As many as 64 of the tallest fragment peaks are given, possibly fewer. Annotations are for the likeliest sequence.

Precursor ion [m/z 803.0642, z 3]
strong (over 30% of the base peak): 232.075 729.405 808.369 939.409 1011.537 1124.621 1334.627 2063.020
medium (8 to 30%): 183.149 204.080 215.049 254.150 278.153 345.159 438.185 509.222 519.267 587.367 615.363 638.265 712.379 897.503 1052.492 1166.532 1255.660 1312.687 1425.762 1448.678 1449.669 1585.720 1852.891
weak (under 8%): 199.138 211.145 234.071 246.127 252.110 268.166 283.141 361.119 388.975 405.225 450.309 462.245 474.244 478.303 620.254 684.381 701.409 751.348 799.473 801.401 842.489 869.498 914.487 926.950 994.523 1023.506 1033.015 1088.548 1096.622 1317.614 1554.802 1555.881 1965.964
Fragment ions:
232.075	b2
2063.020	y19
1334.627	y12
808.369	y7
939.409	y8
1166.532	y10
438.185	y3
509.222	y4
638.265	y5
615.363	int PLGPLH
1585.720	y14
1852.891	y17
204.080	a2
1052.492	y9
1449.669	y13 13C
1448.678	y13
183.149	int IP-CO
278.153	y2
345.159	b3
751.348	y6
478.303	int PLGPL
268.166	int PLG
252.110	int HN
926.950	y17²⁺
1023.506	y19-NH3²⁺
283.141	int NPA
462.245	int PLHN
405.225	int GPLH
211.145	int IP
1965.964	y18
620.254	y5-H2O
361.119	int EAC(+57.02)
1088.548	y20²⁺
Shortlist:
#1 AC(+57.02)IPLGPLHNPANIMGIEAC(+57.02)MK [0.99]
Intensity explained: 66%; Order taken from the database: A1-C2, G6-L8, P11-A12, M21-K22

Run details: Comparative genomics of bovine digital dermatitis treponemes, human treponemes and a bovine gastrointestinal treponeme, supported by shotgun proteomics of the sequenced strains grown in routine culture. Proteomes were used to confirm expression of genes unique to bovine strains, such as the phosphate utilisation cluster and the mannuronic acid sugar pathway. The protease used was trypsin. Which instrument? Q Exactive.